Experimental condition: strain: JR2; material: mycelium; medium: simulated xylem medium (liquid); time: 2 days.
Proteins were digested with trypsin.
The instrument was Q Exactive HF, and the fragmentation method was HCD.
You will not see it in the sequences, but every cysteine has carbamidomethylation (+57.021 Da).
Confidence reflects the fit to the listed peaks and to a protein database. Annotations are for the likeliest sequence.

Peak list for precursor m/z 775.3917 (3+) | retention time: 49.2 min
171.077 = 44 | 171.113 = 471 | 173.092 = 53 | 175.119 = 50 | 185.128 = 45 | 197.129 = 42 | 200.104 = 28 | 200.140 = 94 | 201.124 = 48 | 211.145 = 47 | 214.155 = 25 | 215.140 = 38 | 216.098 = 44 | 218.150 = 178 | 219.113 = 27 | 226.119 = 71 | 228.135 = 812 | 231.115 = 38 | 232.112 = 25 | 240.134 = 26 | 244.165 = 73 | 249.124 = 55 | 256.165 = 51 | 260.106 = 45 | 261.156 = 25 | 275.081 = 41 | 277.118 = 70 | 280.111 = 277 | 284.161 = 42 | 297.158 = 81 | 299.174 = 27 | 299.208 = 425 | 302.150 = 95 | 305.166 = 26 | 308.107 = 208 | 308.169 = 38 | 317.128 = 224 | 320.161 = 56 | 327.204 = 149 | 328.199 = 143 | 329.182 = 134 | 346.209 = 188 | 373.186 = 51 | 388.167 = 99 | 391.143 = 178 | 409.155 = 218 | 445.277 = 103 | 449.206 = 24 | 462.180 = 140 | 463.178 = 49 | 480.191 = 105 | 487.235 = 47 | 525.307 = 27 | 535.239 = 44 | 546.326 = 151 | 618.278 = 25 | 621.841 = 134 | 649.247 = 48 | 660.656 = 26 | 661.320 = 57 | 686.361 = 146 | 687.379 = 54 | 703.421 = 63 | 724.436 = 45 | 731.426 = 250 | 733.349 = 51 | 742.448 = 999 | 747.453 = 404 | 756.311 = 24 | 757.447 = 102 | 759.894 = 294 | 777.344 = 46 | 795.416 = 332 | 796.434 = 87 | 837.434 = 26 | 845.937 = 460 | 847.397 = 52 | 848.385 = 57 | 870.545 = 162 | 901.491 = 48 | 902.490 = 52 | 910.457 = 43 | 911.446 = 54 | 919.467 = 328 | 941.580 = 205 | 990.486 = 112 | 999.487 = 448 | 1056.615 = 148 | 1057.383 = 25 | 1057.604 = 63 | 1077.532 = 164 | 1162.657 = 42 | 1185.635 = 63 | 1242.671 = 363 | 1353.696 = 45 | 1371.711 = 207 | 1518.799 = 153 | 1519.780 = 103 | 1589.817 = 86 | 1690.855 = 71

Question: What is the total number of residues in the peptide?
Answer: Residues: 22.

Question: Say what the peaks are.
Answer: y2 +AK = 218.150; y3 +Q = 346.209; y4 +V = 445.277; y5 +T = 546.326; y7 +PV = 742.448; y8 +K = 870.545; y9 +A = 941.580; y10 +D = 1056.615; y12 +GE = 1242.671; y12²⁺ = 621.841; y13 +E = 1371.711; y13²⁺ = 686.361; y14²⁺ +F = 759.894; y15 +A = 1589.817; y15²⁺ = 795.416; y16 +T = 1690.855; y16²⁺ = 845.937; y17²⁺ +F = 919.467; y18²⁺ +C = 999.487; y20²⁺ +GV = 1077.532; b2 +AV = 171.113; b3 +G = 228.135; b4 +V = 327.204; b5 +C = 487.235; y2-NH3 = 201.124; y3-H2O = 328.199; y3-NH3 = 329.182; y7-H2O = 724.436; y13-H2O = 1353.696; y18-H2O²⁺ = 990.486; a3 = 200.140; a4 = 299.208; internal TA = 173.092; internal PV = 197.129; internal QA = 200.104; internal AF = 219.113; internal FT-H2O = 231.115; internal VC-CO = 232.112; internal FT = 249.124; internal VGV = 256.165; internal VC = 260.106; internal FE = 277.118; internal CF-CO = 280.111; internal VQA = 299.174; internal FTA-H2O = 302.150; internal CF = 308.107; internal GVC = 317.128; internal FTA = 320.161; internal CFT-H2O = 391.143; internal CFT = 409.155; internal TAFE = 449.206; internal CFTA = 480.191; internal PVTVQ = 525.307

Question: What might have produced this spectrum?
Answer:
1. AVGVCFTAFEGEDAKPVTVQAK (confidence 0.99)

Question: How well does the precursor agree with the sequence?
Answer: Error +0.6 ppm vs. calculated m/z 775.3912.

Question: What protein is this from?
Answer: RanBD1 domain-containing protein (BJF96_g2475, A0A2J8CBI4), residues 447 to 468.